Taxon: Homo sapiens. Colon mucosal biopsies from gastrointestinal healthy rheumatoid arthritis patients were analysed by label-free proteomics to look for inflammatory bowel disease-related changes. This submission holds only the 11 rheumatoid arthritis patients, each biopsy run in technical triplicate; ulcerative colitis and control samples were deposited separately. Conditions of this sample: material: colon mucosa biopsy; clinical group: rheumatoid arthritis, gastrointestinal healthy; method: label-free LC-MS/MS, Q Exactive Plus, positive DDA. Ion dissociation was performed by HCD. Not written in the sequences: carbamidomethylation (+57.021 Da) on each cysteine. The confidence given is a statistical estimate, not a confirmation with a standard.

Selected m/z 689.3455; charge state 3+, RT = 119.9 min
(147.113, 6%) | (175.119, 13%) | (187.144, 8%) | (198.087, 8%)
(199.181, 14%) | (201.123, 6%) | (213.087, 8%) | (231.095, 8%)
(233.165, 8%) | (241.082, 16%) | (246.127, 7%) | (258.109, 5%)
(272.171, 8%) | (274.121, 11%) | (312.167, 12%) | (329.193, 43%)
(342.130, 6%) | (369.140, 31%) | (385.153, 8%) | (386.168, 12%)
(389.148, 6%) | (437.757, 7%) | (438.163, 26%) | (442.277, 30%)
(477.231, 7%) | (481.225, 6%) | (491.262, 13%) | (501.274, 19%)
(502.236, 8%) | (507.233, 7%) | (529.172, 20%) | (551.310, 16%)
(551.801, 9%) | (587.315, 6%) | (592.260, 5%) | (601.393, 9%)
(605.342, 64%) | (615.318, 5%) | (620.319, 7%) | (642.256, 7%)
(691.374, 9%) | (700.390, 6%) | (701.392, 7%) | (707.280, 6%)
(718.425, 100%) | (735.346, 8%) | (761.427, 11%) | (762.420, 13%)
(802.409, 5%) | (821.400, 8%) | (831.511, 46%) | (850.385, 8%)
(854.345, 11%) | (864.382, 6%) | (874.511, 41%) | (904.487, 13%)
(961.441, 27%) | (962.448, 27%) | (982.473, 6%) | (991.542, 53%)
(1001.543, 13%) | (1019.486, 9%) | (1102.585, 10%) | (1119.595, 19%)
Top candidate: EKM[Oxidation]QREEQCILYLGPR, 0.99
Chemical formula: C87H144N26O28S2
Precursor error: +3.0 ppm
Share of listed intensity explained: 43%
Bonds covered: 9 of 15
Protein match: Peptidyl-prolyl cis-trans isomerase FKBP5 (FKBP5, Q13451)
Position in protein: 207-222
Fragment matches: 175.119 -> y1 | 246.127 -> internal-CI-CO | 258.109 -> internal-EQ | 272.171 -> y2 | 274.121 -> internal-CI | 312.167 -> y3-NH3 | 329.193 -> y3 | 442.277 -> y4 | 605.342 -> y5 | 701.392 -> y6-NH3 | 718.425 -> y6 | 831.511 -> y7 | 991.542 -> y8 | 1119.595 -> y9